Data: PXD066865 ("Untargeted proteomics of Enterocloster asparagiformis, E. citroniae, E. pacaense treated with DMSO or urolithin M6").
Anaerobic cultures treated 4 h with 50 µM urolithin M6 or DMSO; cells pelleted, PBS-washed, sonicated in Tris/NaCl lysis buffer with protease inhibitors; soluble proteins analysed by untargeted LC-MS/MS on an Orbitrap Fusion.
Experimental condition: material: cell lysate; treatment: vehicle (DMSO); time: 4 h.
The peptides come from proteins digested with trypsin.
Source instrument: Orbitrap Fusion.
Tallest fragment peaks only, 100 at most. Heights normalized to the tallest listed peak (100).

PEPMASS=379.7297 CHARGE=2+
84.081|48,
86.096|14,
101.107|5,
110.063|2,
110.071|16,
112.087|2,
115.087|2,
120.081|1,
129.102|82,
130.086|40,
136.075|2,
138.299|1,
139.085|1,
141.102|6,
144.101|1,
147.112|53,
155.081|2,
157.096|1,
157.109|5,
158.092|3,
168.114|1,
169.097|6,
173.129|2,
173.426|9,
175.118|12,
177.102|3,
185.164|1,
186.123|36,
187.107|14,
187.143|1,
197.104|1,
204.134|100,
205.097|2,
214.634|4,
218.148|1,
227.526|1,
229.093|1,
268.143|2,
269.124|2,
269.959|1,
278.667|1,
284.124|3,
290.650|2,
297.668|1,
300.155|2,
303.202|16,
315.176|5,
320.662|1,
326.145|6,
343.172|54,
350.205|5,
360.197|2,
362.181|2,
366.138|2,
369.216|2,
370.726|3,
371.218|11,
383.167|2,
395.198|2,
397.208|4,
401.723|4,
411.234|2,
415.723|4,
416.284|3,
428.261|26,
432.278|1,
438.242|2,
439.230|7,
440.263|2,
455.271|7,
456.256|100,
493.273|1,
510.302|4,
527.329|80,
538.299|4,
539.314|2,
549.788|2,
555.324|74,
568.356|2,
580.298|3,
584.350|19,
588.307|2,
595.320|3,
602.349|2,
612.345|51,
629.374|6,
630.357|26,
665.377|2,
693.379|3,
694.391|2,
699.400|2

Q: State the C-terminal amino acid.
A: Lysine, symbol K.

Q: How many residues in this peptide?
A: It contains 7 residues.

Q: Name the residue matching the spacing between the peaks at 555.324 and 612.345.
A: A residue mass of 57.021, that of glycine (G), matches the observed gap of 57.021.

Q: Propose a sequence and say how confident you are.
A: RGEIVGK - 99%

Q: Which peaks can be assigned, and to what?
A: 84.081 is Imm-K-NH3, 86.096 is Imm-L/I, 101.107 is Imm-K, 112.087 is Imm-R-NH3, 129.102 is y1-H2O+, 130.086 is y1-NH3+, 147.112 is y1+, 157.096 is internal-VG, 186.123 is y2-H2O+, 187.107 is y2-NH3+, 197.104 is b2-NH3+, 204.134 is y2+, 297.668 is b6-H2O++, 300.155 is internal-GEI, 303.202 is y3+, 315.176 is a3+, 326.145 is b3-NH3+, 343.172 is b3+, 370.726 is prec-H2O++, 371.218 is prec-NH3++, 416.284 is y4+, 428.261 is a4+, 438.242 is b4-H2O+, 439.230 is b4-NH3+, 456.256 is b4+, 527.329 is a5+, 538.299 is b5-NH3+, 555.324 is b5+, 584.350 is a6+, 595.320 is b6-NH3+, 602.349 is y6+, 612.345 is b6+

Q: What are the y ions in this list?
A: y1, y2, y3, y4 and y6.

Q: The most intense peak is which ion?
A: The identity of the m/z 456.256 peak is b4+: the first 4 residues (RGEI), charge 1+.

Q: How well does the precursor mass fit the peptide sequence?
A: Theoretical m/z 379.7296; mass error +0.3 ppm.